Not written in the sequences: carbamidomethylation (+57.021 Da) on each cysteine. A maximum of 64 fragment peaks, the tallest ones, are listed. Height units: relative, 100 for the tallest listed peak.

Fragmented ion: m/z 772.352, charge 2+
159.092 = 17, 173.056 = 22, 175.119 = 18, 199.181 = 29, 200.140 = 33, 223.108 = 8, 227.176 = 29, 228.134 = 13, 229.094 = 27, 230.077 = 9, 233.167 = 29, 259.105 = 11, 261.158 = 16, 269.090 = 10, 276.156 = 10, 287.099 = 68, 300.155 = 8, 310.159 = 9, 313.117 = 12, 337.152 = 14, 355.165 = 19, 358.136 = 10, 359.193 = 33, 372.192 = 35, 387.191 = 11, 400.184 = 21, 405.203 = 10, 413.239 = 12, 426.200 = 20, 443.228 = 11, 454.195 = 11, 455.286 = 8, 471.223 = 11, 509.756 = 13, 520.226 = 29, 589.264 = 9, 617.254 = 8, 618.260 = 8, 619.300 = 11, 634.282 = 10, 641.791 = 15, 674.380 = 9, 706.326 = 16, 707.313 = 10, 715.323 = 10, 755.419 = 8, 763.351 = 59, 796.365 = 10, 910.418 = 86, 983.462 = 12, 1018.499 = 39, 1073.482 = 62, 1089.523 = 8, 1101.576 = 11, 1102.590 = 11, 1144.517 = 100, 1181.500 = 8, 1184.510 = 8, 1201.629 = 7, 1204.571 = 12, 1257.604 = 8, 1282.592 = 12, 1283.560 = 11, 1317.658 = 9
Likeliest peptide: GDNIAYFGSVDEEK [confident]
Modified residues: none
Chemical formula: C67H98N16O26
Theoretical neutral mass: 1542.6838 Da
Matched intensity: 55%
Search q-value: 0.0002
Measured neutral mass: 1542.689 Da
Fragment assignments:
- 173.056: b2
- 200.140: internal NI-CO
- 228.134: internal NI
- 230.077: internal DN
- 259.105: a3
- 269.090: b3-H2O
- 276.156: y2
- 287.099: b3
- 372.192: a4
- 387.191: y3-H2O
- 400.184: b4
- 405.203: y3
- 443.228: a5
- 454.195: b5-NH3
- 471.223: b5
- 520.226: y4
- 617.254: b6-NH3
- 619.300: y5
- 634.282: b6
- 706.326: y6
- 763.351: y7
- 910.418: y8
- 1073.482: y9
- 1144.517: y10
- 1257.604: y11

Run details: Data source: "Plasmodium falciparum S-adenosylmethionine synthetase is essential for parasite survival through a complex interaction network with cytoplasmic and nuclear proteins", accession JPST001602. Protease used: trypsin. Tandem mass spectra were obtained by HCD.